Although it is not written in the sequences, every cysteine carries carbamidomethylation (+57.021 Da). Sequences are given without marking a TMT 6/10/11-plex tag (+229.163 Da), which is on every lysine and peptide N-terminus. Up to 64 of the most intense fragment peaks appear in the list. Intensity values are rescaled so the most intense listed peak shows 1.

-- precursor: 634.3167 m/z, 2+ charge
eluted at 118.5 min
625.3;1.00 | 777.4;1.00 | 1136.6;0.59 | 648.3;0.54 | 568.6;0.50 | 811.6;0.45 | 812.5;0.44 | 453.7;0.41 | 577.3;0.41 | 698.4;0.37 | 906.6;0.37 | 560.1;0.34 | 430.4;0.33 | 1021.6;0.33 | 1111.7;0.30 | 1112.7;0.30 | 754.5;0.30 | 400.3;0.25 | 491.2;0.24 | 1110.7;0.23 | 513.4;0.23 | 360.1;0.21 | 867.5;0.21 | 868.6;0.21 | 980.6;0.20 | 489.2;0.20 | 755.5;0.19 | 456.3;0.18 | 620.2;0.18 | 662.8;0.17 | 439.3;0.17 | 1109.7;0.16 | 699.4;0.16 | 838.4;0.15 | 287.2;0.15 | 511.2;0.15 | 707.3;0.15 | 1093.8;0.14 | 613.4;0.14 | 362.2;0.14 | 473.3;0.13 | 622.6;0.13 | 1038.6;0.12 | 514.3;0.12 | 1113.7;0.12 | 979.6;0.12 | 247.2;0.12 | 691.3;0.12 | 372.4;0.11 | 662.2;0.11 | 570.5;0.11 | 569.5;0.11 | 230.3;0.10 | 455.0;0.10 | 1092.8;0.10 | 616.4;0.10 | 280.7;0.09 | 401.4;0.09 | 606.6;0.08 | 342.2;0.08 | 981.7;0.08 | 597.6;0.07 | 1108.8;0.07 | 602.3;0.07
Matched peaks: 247.2 [y2]; 362.2 [y3]; 491.2 [y4]; 620.2 [y5]; 691.3 [y6]; 838.4 [y7]; 430.4 [b2]; 577.3 [b3]; 648.3 [b4]; 777.4 [b5]; 906.6 [b6]; 1021.6 [b7]; 1136.6 [b8]; 473.3 [y4-H2O]; 602.3 [y5-H2O]; 1108.8 [a8]; 625.3 [precursor-H2O^2]
First choice: TVFAEEDDL (high, 99%)
PTMs: only the fixed ones; Molecular formula: C53[13C]4H87N10[15N]O21; Monoisotopic mass: 1266.6183 Da; Precursor error: +0.5 ppm; Matched intensity: 40%; Backbone bonds with an ion: 7 of 8; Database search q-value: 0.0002; Source protein: Uncharacterized protein (PAPYR_8413, A0ABQ8UAP8); Precursor neutral mass: 1266.619 Da

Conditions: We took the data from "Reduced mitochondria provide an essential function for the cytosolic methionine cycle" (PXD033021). Taxonomy: Paratrimastix pyriformis. Conditions of this sample: material: cells; tmt channels: differential centrifugation subcellular fractions (LOPIT). Digestion enzyme: trypsin. Instrument: Orbitrap Fusion, CID. Expect fragment mass errors of up to 0.5 m/z.